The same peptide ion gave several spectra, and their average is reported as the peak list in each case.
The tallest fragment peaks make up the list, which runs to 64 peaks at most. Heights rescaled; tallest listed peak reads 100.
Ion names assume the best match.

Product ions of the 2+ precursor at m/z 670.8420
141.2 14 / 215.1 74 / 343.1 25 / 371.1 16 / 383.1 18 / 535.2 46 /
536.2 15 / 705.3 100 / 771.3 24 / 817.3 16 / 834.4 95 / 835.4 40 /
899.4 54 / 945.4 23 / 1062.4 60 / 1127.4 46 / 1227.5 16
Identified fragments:
b_2: 215.1
y_4: 535.2
y_4 iso1: 536.2
y_6: 705.3
y_7-NH3: 817.3
y_7: 834.4
y_7 iso1: 835.4
y_8-H2O: 945.4
y_10: 1227.5
Proposed peptide: LTYEEGIQM[+15.9949]LK
Reliability: firm, 99%
Chemical formula: C59H97N13O20S | Calculated mass: 1339.6694 Da | Backbone bonds with an ion: 5 of 10

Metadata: The sample comes from Zea mays. Fragmentation type: HCD. Low-resolution MS/MS; allow 0.5 m/z on fragment masses.